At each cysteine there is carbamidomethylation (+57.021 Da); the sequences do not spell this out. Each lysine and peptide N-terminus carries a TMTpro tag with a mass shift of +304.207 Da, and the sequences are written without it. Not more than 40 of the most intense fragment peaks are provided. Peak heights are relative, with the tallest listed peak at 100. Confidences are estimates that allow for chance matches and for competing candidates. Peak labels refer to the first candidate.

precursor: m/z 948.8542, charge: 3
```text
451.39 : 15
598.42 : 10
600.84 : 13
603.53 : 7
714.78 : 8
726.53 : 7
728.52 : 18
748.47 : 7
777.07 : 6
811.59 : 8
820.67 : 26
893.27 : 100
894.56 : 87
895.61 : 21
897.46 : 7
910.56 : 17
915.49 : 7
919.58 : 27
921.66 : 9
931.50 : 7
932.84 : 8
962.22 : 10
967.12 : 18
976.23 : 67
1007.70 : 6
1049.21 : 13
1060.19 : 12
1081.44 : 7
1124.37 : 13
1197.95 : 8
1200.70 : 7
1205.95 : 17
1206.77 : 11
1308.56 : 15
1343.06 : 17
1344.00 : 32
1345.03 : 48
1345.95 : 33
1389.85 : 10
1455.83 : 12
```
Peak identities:
- y(1), 451.39
- y(2), 598.42
- b(8)++, 600.84
- y(8)++, 603.53
- y(3), 726.53
- b(11)++, 728.52
- b(4), 748.47
- b(12)++, 777.07
- b(13)-H2O++, 811.59
- b(13)++, 820.67
- y(5), 894.56
- y(5) isotope, 895.61
- b(15)-H2O++, 910.56
- b(15)++, 919.58
- b(16)-H2O++, 967.12
- b(16)++, 976.23
- y(6), 1007.70
- y(17)++, 1049.21
- b(18)++, 1060.19
- b(19)++, 1124.37
- b(8), 1200.70
- y(8) or y(20)++, 1205.95
- y(10), 1389.85
- b(11), 1455.83
Candidates, best first:
  EASRPPEEPSAPSPTLPAQFK [0.99]
Chemical formula: C115[13C]14H204N28[15N]4O39 | Matched intensity: 58% | From protein: Negative elongation factor A (NELFA, Q9H3P2) | Position in protein: 351-371 | Measured neutral mass: 2843.541 Da | Order not shown by the fragments: E1-R4, P5-E8, P9-A11, P14-T15, P17-A18

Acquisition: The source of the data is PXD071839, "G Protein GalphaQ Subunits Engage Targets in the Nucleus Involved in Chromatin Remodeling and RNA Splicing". Sample organism: Homo sapiens. Experimental condition: strain: HEK293A; material: cells; extract: streptavidin pulldown of biotinylated proteins; multiplexed conditions: Galphaq(Q209L)-TurboID, Galphaq(wild type)-TurboID, TurboID-CaaX control. Digested with trypsin. Instrument: Orbitrap Fusion, CID. MS2 resolution: low (0.5 m/z tolerance).